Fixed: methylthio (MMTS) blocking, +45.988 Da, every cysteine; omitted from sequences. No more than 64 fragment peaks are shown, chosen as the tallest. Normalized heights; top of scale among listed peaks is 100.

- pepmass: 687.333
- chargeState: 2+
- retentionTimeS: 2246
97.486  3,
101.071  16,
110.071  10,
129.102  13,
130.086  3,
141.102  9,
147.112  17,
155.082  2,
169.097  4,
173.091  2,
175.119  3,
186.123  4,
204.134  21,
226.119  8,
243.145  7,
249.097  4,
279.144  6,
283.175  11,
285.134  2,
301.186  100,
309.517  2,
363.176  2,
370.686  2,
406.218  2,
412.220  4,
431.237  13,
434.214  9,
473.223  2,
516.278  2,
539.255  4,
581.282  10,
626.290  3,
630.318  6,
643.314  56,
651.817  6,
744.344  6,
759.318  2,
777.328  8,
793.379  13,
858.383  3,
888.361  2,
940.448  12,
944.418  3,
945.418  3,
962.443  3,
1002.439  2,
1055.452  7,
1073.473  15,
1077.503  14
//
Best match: APQHFYNSQPGK, probability 99%
Elemental formula: C62H88N18O18; Share of listed intensity explained: 73%; Cleavages seen: 11 of 11; Protein's organism: Saccharomyces cerevisiae; Observed mass: 1372.651 Da; Order not fixed by the main ion series: none
Matched peaks:
- 301.186: y_3
- 204.134: y_2
- 147.112: y_1
- 101.071: immonium Q
- 1073.473: b_9
- 1077.503: y_9
- 129.102: y_1-18
- 793.379: y_7
- 940.448: y_8
- 283.175: y_3-18
- 110.071: immonium H
- 581.282: b_5
- 434.214: b_4
- 141.102: a_2
- 226.119: internal PQ
- 279.144: b_3-18
- 651.817: y_11(2+)
- 630.318: y_6
- 744.344: b_6
- 186.123: y_2-18
- 412.220: y_4-17
- 169.097: b_2
- 539.255: y_9(2+)
- 945.418: b_8
- 130.086: y_1-17
- 858.383: b_7
- 516.278: y_5
- 406.218: a_4
- 155.082: internal PG
- 363.176: internal PQH
- 285.134: internal HF

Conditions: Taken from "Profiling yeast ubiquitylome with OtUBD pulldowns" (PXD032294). The sample comes from Saccharomyces cerevisiae. The sample: material: whole cell lysate, affinity pulldown eluate; medium: YPD; time: mid-exponential phase. Proteins were cut into peptides with trypsin. Acquisition instrument: Q Exactive.